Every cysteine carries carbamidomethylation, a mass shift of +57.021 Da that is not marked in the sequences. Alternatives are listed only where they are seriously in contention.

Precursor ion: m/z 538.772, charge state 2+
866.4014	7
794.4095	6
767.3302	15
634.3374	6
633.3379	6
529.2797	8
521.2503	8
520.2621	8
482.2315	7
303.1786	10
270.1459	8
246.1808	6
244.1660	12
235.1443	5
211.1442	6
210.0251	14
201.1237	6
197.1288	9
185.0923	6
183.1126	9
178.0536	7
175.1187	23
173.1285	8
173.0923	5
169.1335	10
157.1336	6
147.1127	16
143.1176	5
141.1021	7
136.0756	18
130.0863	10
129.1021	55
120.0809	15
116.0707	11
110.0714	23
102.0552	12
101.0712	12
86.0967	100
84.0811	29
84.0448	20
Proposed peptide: IPVYEGDQR (very strong)
PTMs: none | Elemental formula: C47H73N13O16 | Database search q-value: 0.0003 | Protein match: Metal transporter CNNM1 (CNNM1, Q9NRU3) | Residues: 464-472 | Residues the ladder does not order: Y4-D7
Identified fragments: imm L/I = 86.0967, y1 = 175.1187, imm E-H2O = 84.0448, imm Y = 136.0756, y6 = 767.3302, imm Q = 101.0712, imm E = 102.0552, y2 = 303.1786, y7 = 866.4014, y8^2+ = 482.2315, b2 = 211.1442

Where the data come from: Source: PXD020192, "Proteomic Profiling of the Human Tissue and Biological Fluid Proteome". Biological source: Homo sapiens. Recorded for this sample: material: frontal cortex; clinical group: normal. Enzyme used for proteolysis: trypsin. Recorded with HCD fragmentation (instrument: Q Exactive HF).